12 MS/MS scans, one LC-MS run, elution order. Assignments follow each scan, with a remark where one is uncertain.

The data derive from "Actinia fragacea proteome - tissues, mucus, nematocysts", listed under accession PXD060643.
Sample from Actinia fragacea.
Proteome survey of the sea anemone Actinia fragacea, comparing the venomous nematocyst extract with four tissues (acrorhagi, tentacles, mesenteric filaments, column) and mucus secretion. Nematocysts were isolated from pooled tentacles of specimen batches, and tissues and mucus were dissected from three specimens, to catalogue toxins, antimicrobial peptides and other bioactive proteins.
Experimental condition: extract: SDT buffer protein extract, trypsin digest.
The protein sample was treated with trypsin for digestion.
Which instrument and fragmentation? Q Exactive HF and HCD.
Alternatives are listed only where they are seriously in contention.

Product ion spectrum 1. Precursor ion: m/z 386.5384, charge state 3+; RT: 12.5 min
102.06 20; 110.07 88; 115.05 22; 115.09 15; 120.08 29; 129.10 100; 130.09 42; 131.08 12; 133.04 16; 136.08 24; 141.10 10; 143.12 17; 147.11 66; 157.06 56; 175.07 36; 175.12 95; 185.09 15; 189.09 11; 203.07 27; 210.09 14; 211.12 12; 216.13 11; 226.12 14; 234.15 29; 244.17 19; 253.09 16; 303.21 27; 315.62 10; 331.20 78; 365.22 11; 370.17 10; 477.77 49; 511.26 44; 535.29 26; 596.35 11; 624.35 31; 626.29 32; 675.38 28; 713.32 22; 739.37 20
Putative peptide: DSFIYSLPSK picked at isotope +1
Reliability: good, 90%
Formula: C54H81N11O17 | Calculated mass: 1155.5812 Da
Matched peaks: 147.11 (y(1)) | 234.15 (y(2)) | 331.20 (y(3)) | 477.77 (y(8)++) | 203.07 (b(2)) | 626.29 (b(5)) | 713.32 (b(6)) | 129.10 (y(1)-H2O) | 130.09 (y(1)-NH3) | 216.13 (y(2)-H2O) | 175.07 (a(2)) | 120.08 (imm(F)) | 136.08 (imm(Y))

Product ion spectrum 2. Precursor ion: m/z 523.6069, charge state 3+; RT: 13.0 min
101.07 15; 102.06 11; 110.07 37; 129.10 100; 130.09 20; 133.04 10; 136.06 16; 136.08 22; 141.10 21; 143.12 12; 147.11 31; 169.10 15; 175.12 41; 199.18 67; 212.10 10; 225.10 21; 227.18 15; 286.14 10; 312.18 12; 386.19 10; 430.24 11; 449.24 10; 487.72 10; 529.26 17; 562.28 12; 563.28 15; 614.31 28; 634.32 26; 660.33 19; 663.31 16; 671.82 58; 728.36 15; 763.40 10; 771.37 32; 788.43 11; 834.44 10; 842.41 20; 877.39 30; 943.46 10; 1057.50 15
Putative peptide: LLDGINTAHANHHR
Reliability: firm, 99%
Formula: C66H105N25O20 | Calculated mass: 1567.7968 Da
Matched peaks: 175.12 (y(1)) | 312.18 (y(2)) | 449.24 (y(3)) | 563.28 (y(4)) | 634.32 (y(5)) | 771.37 (y(6)) | 386.19 (y(6)++) | 842.41 (y(7)) | 943.46 (y(8)) | 1057.50 (y(9)) | 529.26 (y(9)++) | 614.31 (y(11)++) | 671.82 (y(12)++) | 728.36 (y(13)++) | 227.18 (b(2)) | 663.31 (y(12)-NH3++) | 199.18 (a(2)) | 286.14 (int. LDG) | 110.07 (imm(H))

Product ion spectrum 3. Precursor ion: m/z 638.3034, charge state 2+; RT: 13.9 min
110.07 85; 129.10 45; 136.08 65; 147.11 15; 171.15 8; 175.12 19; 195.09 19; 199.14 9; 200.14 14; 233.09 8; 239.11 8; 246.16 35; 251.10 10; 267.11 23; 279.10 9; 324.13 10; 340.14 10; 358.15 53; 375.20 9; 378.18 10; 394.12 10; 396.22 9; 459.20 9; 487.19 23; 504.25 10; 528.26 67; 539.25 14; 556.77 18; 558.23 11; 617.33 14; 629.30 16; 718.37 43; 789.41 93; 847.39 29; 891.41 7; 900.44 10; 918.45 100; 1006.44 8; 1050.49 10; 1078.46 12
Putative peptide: YGHEATVE[Methyl]EAR
Reliability: fair, 75%
Matched peaks: 175.12 (y(1)) | 246.16 (y(2)) | 375.20 (y(3)) | 617.33 (y(5)) | 718.37 (y(6)) | 789.41 (y(7)) | 918.45 (y(8)) | 528.26 (y(9)++) | 556.77 (y(10)++) | 358.15 (b(3)) | 487.19 (b(4)) | 558.23 (b(5)) | 900.44 (y(8)-H2O) | 340.14 (b(3)-H2O) | 459.20 (a(4)) | 629.30 (parent-H2O++) | 195.09 (int. GH) | 239.11 (int. HE-CO) | 267.11 (int. HE) | 324.13 (int. GHE) | 110.07 (imm(H)) | 136.08 (imm(Y))

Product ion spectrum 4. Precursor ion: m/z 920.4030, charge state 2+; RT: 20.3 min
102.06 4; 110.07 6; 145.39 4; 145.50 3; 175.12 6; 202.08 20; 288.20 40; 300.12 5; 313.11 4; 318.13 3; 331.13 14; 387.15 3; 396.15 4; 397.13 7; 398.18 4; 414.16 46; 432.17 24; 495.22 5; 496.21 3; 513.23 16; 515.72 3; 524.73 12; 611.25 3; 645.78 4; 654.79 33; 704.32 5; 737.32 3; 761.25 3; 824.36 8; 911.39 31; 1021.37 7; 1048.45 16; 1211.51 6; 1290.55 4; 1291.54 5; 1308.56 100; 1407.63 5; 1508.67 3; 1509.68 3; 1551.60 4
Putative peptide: NSETVPYHSSSSC[Carbamidomethyl]DLR picked at isotope +1
Reliability: firm, 99%
Formula: C74H115N23O30S | Calculated mass: 1837.7901 Da
Matched peaks: 175.12 (y(1)) | 288.20 (y(2)) | 737.32 (y(6)) | 824.36 (y(7)) | 911.39 (y(8)) | 1048.45 (y(9)) | 524.73 (y(9)++) | 1211.51 (y(10)) | 1308.56 (y(11)) | 654.79 (y(11)++) | 1407.63 (y(12)) | 704.32 (y(12)++) | 1508.67 (y(13)) | 202.08 (b(2)) | 331.13 (b(3)) | 432.17 (b(4)) | 1551.60 (b(14)) | 515.72 (y(9)-H2O++) | 1290.55 (y(11)-H2O) | 1291.54 (y(11)-NH3) | 645.78 (y(11)-H2O++) | 313.11 (b(3)-H2O) | 414.16 (b(4)-H2O) | 513.23 (b(5)-H2O) | 300.12 (int. SET-H2O) | 318.13 (int. SET) | 398.18 (int. PYH) | 102.06 (imm(E)) | 110.07 (imm(H)) | 1509.68 (y(13) M+1)

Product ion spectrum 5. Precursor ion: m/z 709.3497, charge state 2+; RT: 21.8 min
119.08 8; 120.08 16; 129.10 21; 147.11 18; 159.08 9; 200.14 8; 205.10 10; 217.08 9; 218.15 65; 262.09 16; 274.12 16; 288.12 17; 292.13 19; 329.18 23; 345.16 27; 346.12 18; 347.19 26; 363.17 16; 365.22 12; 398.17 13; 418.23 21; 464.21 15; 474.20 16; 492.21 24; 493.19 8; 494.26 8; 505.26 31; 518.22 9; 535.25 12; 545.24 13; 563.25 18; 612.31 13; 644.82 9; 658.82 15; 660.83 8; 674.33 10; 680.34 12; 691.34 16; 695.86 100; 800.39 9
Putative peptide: TC[Carbamidomethyl]LELSTPGSSHK picked at isotope +1
Reliability: fair, 70%
Matched peaks: 147.11 (y(1)) | 612.31 (y(6)) | 800.39 (y(8)) | 262.09 (b(2)) | 129.10 (y(1)-H2O)

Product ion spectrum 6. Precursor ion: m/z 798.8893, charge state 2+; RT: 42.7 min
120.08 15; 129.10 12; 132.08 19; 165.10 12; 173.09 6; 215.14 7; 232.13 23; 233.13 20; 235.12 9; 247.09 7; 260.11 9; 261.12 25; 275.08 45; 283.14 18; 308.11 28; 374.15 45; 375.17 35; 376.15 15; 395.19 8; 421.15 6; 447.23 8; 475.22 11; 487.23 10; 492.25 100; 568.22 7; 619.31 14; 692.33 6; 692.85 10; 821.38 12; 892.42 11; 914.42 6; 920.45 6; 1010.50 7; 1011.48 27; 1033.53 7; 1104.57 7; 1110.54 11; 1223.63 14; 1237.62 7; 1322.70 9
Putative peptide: NC[Carbamidomethyl]VIVPHIGSAEEAT
Reliability: good, 90%
Formula: C67H109N19O24S | Calculated mass: 1595.7614 Da
Matched peaks: 914.42 (y(9)) | 1011.48 (y(10)) | 1110.54 (y(11)) | 1223.63 (y(12)) | 1322.70 (y(13)) | 275.08 (b(2)) | 374.15 (b(3)) | 487.23 (b(4)) | 173.09 (y(2)-H2O) | 247.09 (a(2))

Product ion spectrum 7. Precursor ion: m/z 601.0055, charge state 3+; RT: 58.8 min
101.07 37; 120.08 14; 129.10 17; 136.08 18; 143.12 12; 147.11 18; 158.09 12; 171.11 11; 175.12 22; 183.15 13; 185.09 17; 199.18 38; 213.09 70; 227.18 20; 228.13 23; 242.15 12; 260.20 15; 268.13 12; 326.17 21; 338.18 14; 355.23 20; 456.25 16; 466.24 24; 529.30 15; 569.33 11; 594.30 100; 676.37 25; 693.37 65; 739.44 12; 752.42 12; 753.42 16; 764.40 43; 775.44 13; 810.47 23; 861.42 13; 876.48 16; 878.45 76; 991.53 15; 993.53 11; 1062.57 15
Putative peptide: LLQPTSVAINAVQQYR
Reliability: fair, 75%
Matched peaks: 175.12 (y(1)) | 338.18 (y(2)) | 466.24 (y(3)) | 594.30 (y(4)) | 693.37 (y(5)) | 764.40 (y(6)) | 878.45 (y(7)) | 991.53 (y(8)) | 1062.57 (y(9)) | 227.18 (b(2)) | 355.23 (b(3)) | 739.44 (b(7)) | 810.47 (b(8)) | 158.09 (y(1)-NH3) | 861.42 (y(7)-NH3) | 199.18 (a(2)) | 143.12 (int. VA-CO) | 171.11 (int. VA) | 228.13 (int. IN) | 242.15 (int. LQ) | 456.25 (int. PTSVA) | 569.33 (int. PTSVAI) | 101.07 (imm(Q)) | 136.08 (imm(Y))

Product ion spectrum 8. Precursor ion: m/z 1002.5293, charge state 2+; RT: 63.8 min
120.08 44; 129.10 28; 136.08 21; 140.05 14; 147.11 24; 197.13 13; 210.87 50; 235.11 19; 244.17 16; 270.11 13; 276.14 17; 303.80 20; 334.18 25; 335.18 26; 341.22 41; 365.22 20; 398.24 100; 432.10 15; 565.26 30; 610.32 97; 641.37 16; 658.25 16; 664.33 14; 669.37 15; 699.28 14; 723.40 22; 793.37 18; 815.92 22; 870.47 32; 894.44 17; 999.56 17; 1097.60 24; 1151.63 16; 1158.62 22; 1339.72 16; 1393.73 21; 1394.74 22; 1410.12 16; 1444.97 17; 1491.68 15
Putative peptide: KGYTDVEINIFLPDGPPK picked at isotope +1
Reliability: firm, 99%
Formula: C93H143N21O28 | Calculated mass: 2002.0411 Da
Matched peaks: 147.11 (y(1)) | 244.17 (y(2)) | 341.22 (y(3)) | 398.24 (y(4)) | 610.32 (y(6)) | 723.40 (y(7)) | 870.47 (y(8)) | 1097.60 (y(10)) | 1339.72 (y(12)) | 565.26 (b(5)) | 664.33 (b(6)) | 793.37 (b(7)) | 1393.73 (b(12)) | 129.10 (y(1)-H2O) | 270.11 (int. PDG) | 120.08 (imm(F)) | 136.08 (imm(Y)) | 1394.74 (b(12) M+1)

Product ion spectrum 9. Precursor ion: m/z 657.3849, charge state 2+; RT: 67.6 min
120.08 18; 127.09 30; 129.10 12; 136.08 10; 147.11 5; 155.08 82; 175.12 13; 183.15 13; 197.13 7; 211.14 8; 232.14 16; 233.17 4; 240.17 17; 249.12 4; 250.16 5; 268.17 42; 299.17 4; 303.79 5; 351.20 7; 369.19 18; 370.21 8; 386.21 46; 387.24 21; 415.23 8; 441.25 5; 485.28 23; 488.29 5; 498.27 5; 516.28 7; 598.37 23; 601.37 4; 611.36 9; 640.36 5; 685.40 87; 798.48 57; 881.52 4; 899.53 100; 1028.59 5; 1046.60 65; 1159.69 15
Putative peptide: not identified

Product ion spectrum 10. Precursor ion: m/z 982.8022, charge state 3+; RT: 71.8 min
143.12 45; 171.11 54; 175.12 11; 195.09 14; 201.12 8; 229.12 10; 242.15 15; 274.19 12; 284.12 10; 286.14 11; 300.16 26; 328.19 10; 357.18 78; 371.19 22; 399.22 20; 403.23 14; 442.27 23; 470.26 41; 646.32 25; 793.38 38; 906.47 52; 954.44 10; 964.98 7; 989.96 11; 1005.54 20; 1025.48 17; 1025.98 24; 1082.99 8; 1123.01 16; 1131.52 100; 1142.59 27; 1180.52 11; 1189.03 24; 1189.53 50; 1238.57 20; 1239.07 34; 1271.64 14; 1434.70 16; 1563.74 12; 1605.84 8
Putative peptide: none found

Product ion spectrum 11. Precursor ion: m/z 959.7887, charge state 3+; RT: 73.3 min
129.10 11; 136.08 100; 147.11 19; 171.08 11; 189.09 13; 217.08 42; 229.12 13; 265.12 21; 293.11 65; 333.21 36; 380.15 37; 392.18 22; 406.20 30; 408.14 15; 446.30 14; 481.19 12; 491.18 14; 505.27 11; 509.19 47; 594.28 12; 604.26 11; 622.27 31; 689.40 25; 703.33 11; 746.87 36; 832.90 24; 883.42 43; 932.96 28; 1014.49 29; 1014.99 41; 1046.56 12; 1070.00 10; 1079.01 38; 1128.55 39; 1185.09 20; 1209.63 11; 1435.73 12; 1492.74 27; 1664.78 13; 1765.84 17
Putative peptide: none found

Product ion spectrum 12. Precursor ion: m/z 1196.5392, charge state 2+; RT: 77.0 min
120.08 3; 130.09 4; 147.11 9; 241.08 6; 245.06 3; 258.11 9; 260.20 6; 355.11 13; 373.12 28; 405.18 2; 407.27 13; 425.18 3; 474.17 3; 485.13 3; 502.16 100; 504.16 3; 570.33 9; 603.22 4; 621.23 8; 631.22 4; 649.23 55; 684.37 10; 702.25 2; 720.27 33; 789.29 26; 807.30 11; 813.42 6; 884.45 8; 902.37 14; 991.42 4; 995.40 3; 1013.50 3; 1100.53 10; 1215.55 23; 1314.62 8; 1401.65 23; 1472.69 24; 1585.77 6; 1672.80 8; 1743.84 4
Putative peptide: C[Pyro-carbamidomethyl]TQEFASLASVDSEAENYFIK
Reliability: fair, 75%
Matched peaks: 147.11 (y(1)) | 260.20 (y(2)) | 407.27 (y(3)) | 570.33 (y(4)) | 684.37 (y(5)) | 813.42 (y(6)) | 884.45 (y(7)) | 1013.50 (y(8)) | 1100.53 (y(9)) | 1215.55 (y(10)) | 1314.62 (y(11)) | 1401.65 (y(12)) | 1472.69 (y(13)) | 1585.77 (y(14)) | 1672.80 (y(15)) | 1743.84 (y(16)) | 245.06 (b(2)) | 373.12 (b(3)) | 502.16 (b(4)) | 649.23 (b(5)) | 720.27 (b(6)) | 807.30 (b(7)) | 991.42 (b(9)) | 130.09 (y(1)-NH3) | 355.11 (b(3)-H2O) | 485.13 (b(4)-NH3) | 631.22 (b(5)-H2O) | 702.25 (b(6)-H2O) | 789.29 (b(7)-H2O) | 902.37 (b(8)-H2O) | 474.17 (a(4)) | 621.23 (a(5)) | 258.11 (int. QE) | 405.18 (int. QEF) | 425.18 (int. NYF) | 120.08 (imm(F))